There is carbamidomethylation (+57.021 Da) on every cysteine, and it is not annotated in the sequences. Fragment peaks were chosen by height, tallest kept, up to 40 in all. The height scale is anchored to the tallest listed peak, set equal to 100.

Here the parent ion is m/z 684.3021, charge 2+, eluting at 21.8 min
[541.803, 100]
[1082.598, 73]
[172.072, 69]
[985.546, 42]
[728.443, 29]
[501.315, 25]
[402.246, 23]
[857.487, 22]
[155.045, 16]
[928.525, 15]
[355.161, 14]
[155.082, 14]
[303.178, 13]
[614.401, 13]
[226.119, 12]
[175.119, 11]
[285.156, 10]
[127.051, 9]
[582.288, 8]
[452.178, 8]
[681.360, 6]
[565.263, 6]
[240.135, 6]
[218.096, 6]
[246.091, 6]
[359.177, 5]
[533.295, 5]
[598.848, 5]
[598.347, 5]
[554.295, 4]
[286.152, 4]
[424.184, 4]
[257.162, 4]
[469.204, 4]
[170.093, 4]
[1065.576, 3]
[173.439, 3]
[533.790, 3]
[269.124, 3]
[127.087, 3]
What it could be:
* NMITGTSQADCAV, probability 30%
Marked peaks:
218.10 → a2
246.09 → b2
359.18 → b3

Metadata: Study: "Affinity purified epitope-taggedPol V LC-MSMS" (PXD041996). Sampled organism(s): Arabidopsis thaliana. RNA polymerase V was affinity purified from an Arabidopsis thaliana T87 cell line stably expressing FLAG-tagged NRPE1 and analysed by LC-MS/MS to confirm its subunit composition, supporting a cryo-EM structure of the Pol V elongation complex bound to KTF1. A single run was acquired. The sample: strain: T87 cell line; material: cultured cells; genotype: stably expressing 3xFLAG-10xHis-NRPE1 and GFP; extract: anti-FLAG affinity purified Pol V complex; medium: JPL3 medium. Protein cleavage by trypsin. Instrument: Q Exactive; fragmentation: HCD.